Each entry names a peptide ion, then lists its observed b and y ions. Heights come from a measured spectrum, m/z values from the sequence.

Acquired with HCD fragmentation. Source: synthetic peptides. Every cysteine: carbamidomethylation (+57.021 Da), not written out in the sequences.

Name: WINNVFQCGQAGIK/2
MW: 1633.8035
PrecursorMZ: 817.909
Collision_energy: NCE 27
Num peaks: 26
147.113 7 y1
260.197 2 y2
300.171 19 b2
317.218 9 y3
388.255 9 y4
414.214 10 b3
516.314 2 y5
528.257 10 b4
554.284 1 y10²⁺
573.336 12 y6
611.306 3 y11²⁺
627.325 22 b5
668.327 10 y12²⁺
724.869 2 y13²⁺
733.366 24 y7
774.393 3 b6
861.425 25 y8
902.452 2 b7
1008.493 100 y9
1062.483 1 b8
1107.562 14 y10
1221.604 17 y11
1318.600 7 b11
1335.647 42 y12
1375.621 1 b12
1448.731 3 y13

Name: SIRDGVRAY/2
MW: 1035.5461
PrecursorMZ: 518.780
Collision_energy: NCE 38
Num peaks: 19
182.081 80 y1
201.123 30 b2
253.118 26 y2
265.140 1 b5²⁺
314.674 1 b6²⁺
357.224 22 b3
392.725 85 b7²⁺
409.219 12 y3
418.722 18 y7²⁺
428.243 17 b8²⁺
472.251 49 b4
475.264 7 y8²⁺
508.288 6 y4
529.273 16 b5
565.309 100 y5
628.341 38 b6
680.336 64 y6
836.437 1 y7
855.480 1 b8

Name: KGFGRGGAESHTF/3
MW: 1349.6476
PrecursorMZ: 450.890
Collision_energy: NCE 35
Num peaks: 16
166.086 87 y1
186.124 8 b2
267.134 70 y2
333.192 1 b3
404.193 8 y3
430.722 8 b9²⁺
474.238 48 b10²⁺
491.225 5 y4
509.739 7 y10²⁺
542.768 35 b11²⁺
583.273 12 y11²⁺
593.292 7 b12²⁺
611.784 100 y12²⁺
731.395 2 b8
860.437 4 b9
947.469 8 b10

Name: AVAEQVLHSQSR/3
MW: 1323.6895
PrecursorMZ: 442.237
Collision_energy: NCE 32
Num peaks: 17
171.113 42 b2
175.119 8 y1
242.150 4 b3
262.151 5 y2
307.654 16 y5²⁺
364.196 12 y6²⁺
390.210 9 y3
413.730 8 y7²⁺
477.242 60 y4
477.759 12 y8²⁺
542.281 17 y9²⁺
577.799 60 y10²⁺
614.300 100 y5
627.333 2 y11²⁺
727.385 89 y6
826.453 39 y7
954.512 21 y8

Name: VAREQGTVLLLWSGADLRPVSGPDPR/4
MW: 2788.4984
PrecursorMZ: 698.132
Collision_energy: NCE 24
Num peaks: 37
175.119 1 y1
272.172 100 y2
327.214 1 b3
371.696 1 b7²⁺
387.199 1 y3
412.717 3 y8²⁺
421.230 9 b8²⁺
477.772 31 b9²⁺
490.767 1 y9²⁺
534.314 32 b10²⁺
537.274 5 y15³⁺
547.309 10 y10²⁺
574.969 2 y16³⁺
584.315 2 b5
590.856 14 b11²⁺
604.823 3 y11²⁺
628.305 1 y6
640.341 5 y12²⁺
641.337 3 b6
668.852 46 y13²⁺
683.896 8 b12²⁺
712.368 55 y14²⁺
727.412 5 b13²⁺
742.384 5 b7
769.425 2 b22³⁺
791.441 1 b15²⁺
801.776 15 b23³⁺
805.408 74 y15²⁺
824.426 3 y8
841.453 16 b8
861.950 32 y16²⁺
918.492 10 y17²⁺
954.537 18 b9
975.034 2 y18²⁺
1024.568 1 y19²⁺
1067.621 17 b10
1180.705 14 b11

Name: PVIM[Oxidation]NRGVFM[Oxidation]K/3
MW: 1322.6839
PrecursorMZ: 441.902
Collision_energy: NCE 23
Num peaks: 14
147.113 1 y1
197.128 3 b2
294.148 1 y2
310.213 1 b3
364.200 1 b6²⁺
434.229 1 y7²⁺
441.217 2 y3
442.245 100 b8²⁺
507.747 1 y8²⁺
515.779 1 b9²⁺
564.289 16 y9²⁺
589.296 1 b10²⁺
597.307 1 y5
613.823 6 y10²⁺

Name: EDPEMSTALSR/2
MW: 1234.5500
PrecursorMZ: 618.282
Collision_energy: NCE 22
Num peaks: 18
175.119 1 y1
245.077 4 b2
262.151 5 y2
342.130 1 b3
375.235 4 y3
446.272 4 y4
471.172 2 b4
496.247 100 y9²⁺
547.320 6 y5
553.761 3 y10²⁺
602.213 3 b5
634.352 18 y6
689.245 1 b6
765.392 8 y7
861.329 1 b8
894.435 2 y8
974.414 1 b9
991.488 9 y9

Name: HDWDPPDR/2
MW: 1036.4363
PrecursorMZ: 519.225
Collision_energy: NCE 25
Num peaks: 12
175.119 6 y1
253.093 24 b2
290.146 1 y2
387.199 1 y3
439.172 4 b3
484.251 100 y4
554.199 73 b4
599.278 3 y5
651.252 1 b5
785.358 11 y6
863.332 3 b7
900.385 10 y7

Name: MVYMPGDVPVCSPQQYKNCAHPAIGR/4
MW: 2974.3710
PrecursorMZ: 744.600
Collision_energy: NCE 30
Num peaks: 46
175.119 3 y1
231.116 61 b2
232.140 6 y2
241.142 1 y7³⁺
257.161 2 y5²⁺
325.690 1 y6²⁺
345.224 2 y3
394.180 84 b3
416.262 2 y4
441.224 2 y8²⁺
498.246 4 y9²⁺
513.314 36 y5
525.220 4 b4
547.276 4 y14³⁺
562.293 3 y10²⁺
576.286 2 y15³⁺
629.630 3 y16³⁺
643.825 4 y11²⁺
650.373 8 y6
662.653 1 y17³⁺
695.004 48 y18³⁺
707.854 3 y12²⁺
721.410 4 y7
728.026 6 y19³⁺
766.369 1 y20³⁺
771.883 2 y13²⁺
785.376 2 y21³⁺
794.321 1 b7
817.727 58 y22³⁺
820.410 22 y14²⁺
861.407 4 y23³⁺
863.926 16 y15²⁺
881.441 5 y8
893.390 3 b8
943.941 19 y16²⁺
990.442 1 b9
993.475 7 y17²⁺
995.484 11 y9
1042.002 100 y18²⁺
1091.536 5 y19²⁺
1123.579 4 y10
1149.049 3 y20²⁺
1177.560 5 y21²⁺
1226.086 7 y22²⁺
1286.642 3 y11
1639.812 1 y14

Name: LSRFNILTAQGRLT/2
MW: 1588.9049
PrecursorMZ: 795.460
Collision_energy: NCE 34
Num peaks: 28
120.066 3 y1
201.123 10 b2
233.150 12 y2
357.224 29 b3
389.251 4 y3
446.272 11 y4
473.279 5 b8²⁺
504.293 4 b4
572.827 2 b10²⁺
574.331 11 y5
617.351 1 y11²⁺
618.336 11 b5
645.368 18 y6
679.389 100 b12²⁺
695.402 9 y12²⁺
731.420 18 b6
735.931 20 b13²⁺
738.918 7 y13²⁺
746.416 38 y7
844.504 25 b7
859.500 42 y8
945.552 16 b8
972.584 15 y9
1016.589 15 b9
1086.627 21 y10
1144.647 10 b10
1201.669 6 b11
1233.695 26 y11

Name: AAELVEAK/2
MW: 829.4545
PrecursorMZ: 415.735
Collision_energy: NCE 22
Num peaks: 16
143.081 67 b2
147.113 8 y1
218.150 16 y2
223.634 2 y4²⁺
272.124 25 b3
280.176 1 y5²⁺
344.697 4 y6²⁺
347.193 24 y3
380.216 9 y7²⁺
385.208 10 b4
446.261 38 y4
484.277 5 b5
559.345 54 y5
613.319 25 b6
688.388 100 y6
759.425 21 y7

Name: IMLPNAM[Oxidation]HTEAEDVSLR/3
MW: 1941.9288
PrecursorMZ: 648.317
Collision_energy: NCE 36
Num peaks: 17
175.119 47 y1
245.132 100 b2
288.203 7 y2
375.235 11 y3
474.303 60 y4
578.783 19 y10²⁺
589.330 18 y5
687.820 6 y12²⁺
718.373 10 y6
744.841 19 y13²⁺
784.858 11 b14²⁺
789.410 42 y7
793.367 47 y14²⁺
849.909 10 y15²⁺
918.453 35 y8
1019.500 61 y9
1156.559 52 y10